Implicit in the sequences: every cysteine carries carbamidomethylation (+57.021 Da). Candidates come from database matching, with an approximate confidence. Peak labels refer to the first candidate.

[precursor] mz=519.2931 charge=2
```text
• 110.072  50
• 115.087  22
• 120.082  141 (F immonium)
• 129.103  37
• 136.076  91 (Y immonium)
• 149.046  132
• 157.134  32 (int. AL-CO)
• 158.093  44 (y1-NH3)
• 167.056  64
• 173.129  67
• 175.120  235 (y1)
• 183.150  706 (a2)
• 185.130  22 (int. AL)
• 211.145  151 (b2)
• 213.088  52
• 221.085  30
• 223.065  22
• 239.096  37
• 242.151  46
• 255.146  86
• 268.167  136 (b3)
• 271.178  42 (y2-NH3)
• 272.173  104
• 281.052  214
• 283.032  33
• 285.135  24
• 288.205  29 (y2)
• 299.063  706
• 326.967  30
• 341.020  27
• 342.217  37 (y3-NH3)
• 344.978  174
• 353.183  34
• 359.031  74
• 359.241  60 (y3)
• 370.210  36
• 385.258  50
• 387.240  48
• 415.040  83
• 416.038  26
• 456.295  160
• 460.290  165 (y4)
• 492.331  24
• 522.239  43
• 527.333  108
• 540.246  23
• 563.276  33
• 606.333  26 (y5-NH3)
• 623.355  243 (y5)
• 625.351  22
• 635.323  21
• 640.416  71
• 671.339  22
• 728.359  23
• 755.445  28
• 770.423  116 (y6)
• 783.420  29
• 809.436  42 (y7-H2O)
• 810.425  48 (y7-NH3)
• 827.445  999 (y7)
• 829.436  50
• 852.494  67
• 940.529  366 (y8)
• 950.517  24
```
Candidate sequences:
1. PLGFYTALR [near certain]
Modifications: none | Chemical formula: C50H76N12O12 | Share of listed intensity explained: 55% | Source protein: Transforming growth factor beta activator LRRC32 (LRRC32, Q14392) | Position in protein: 68-76 | Organism: Homo sapiens | Observed mass: 1036.572 Da

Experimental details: The material is from Homo sapiens. Fragmentation method: HCD.